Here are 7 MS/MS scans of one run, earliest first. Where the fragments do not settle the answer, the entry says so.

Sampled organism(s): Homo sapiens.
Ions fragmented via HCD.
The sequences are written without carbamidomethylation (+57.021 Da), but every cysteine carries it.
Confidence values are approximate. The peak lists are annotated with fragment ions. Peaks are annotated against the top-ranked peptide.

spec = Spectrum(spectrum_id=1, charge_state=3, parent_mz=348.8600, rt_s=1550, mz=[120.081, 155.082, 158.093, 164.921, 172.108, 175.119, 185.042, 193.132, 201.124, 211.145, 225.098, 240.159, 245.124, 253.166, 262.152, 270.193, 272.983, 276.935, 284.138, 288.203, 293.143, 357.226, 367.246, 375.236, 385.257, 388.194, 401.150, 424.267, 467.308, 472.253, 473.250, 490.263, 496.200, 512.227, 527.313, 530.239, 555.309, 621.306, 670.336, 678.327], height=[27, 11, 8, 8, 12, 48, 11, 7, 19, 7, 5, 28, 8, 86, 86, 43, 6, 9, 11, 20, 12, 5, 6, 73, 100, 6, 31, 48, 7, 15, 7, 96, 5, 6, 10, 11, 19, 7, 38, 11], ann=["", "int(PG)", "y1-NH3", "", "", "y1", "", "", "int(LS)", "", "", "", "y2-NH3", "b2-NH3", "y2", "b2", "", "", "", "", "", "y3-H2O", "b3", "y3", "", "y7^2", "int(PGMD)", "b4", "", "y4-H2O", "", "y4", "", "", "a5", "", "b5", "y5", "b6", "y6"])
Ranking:
- LRPGMDLSR (firm)

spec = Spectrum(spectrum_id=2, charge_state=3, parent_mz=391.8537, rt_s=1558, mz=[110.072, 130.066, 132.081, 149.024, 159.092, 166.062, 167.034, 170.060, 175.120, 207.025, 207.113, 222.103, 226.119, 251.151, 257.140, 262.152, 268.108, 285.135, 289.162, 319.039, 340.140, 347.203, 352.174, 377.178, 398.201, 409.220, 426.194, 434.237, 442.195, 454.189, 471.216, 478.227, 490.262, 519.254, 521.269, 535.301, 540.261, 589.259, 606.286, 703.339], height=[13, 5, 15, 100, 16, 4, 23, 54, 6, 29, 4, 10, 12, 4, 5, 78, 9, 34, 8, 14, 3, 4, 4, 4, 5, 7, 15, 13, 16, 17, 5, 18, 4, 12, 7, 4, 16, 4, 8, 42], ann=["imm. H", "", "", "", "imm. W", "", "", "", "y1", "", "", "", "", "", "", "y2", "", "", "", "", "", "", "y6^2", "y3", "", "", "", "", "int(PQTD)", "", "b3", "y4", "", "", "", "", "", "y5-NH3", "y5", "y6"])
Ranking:
- WFHPQTDSR (firm)
Likely interfering peptide: HLSAMLSSTAR (3+, m/z 391.87): 251.15 b2, 347.20 y3, 409.22 b4, 434.24 y4, 521.27 y5, 540.26 b5

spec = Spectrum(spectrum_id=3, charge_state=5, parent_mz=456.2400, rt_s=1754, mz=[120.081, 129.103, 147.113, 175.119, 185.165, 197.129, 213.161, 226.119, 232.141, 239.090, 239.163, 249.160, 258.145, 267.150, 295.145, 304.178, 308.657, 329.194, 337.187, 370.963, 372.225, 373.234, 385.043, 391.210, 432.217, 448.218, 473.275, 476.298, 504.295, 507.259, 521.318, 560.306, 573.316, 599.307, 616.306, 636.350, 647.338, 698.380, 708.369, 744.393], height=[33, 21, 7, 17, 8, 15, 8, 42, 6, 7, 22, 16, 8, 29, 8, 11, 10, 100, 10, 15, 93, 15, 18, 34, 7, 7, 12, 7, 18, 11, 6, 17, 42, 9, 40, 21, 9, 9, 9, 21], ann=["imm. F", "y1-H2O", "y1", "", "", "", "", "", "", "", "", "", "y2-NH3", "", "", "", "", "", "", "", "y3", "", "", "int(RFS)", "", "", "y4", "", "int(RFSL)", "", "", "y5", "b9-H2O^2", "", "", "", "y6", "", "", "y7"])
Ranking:
- EAFLRRRFSLCPPSSTPQK (good)

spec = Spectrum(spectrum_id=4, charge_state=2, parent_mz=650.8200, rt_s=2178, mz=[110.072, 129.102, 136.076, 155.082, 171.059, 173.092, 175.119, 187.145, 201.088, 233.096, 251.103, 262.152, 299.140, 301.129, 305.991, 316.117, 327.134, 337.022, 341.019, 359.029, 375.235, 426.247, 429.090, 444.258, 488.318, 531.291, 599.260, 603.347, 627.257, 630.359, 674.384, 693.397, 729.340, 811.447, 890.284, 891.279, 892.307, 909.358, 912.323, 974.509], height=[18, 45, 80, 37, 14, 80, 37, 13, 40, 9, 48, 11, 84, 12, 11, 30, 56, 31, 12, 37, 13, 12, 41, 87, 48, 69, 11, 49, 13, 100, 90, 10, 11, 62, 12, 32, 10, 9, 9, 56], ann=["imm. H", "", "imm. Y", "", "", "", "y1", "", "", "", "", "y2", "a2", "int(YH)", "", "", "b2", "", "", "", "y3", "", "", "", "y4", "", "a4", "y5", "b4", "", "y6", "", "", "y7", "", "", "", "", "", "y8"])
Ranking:
- YYYHADLLSR (firm)

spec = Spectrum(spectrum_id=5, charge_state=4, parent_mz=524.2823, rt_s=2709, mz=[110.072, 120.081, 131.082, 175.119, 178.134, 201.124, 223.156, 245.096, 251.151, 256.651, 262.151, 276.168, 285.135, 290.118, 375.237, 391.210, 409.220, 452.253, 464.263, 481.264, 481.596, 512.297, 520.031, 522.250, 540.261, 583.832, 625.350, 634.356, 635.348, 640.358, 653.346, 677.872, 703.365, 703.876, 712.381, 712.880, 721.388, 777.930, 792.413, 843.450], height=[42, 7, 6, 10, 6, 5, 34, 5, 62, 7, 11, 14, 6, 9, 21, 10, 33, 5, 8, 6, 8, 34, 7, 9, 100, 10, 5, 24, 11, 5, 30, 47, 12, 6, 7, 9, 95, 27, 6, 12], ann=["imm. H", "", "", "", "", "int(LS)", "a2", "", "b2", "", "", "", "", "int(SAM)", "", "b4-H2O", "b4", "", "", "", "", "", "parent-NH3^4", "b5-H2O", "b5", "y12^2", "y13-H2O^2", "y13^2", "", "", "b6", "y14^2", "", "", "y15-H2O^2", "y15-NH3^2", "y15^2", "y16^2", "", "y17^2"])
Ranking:
- HLSAMLSSTARAAQ[Deamidated]APTPGLL (good)

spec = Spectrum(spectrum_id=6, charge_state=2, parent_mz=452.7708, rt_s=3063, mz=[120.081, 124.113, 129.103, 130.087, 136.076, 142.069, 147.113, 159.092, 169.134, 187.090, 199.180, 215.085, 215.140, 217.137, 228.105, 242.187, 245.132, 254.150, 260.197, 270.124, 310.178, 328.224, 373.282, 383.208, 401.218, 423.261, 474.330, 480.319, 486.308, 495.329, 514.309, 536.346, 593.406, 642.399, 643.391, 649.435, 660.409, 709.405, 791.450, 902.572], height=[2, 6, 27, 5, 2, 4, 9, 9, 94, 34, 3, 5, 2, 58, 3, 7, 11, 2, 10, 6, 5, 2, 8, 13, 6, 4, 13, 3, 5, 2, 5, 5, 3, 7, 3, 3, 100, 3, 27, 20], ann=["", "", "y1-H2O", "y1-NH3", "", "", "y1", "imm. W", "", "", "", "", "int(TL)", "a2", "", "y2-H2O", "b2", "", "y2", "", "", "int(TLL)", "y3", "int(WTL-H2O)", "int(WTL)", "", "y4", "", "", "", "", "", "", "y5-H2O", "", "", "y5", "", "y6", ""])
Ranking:
- LMWTLLK (firm)

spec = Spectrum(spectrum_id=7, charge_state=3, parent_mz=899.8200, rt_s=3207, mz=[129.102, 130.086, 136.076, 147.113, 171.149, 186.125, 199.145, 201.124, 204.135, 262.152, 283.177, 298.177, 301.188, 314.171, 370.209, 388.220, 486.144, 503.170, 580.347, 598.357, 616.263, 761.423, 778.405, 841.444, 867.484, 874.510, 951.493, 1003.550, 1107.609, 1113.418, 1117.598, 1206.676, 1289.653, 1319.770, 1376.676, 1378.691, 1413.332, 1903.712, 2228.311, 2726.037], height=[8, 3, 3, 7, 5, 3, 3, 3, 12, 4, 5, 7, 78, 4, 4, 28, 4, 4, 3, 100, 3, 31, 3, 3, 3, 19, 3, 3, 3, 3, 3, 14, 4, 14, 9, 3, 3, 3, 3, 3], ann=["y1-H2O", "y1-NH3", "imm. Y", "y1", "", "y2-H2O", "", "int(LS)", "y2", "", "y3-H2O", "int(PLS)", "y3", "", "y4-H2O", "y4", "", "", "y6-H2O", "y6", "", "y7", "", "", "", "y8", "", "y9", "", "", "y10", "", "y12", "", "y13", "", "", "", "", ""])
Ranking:
- DPRKLTRN[Deamidated]LLLSGDNELYPLSPGK (fair)
- DPRKLTRNLLLSGDNELYPLSPGK with an M+1 precursor (speculative)
The extra dalton could be deamidation or an isotope peak.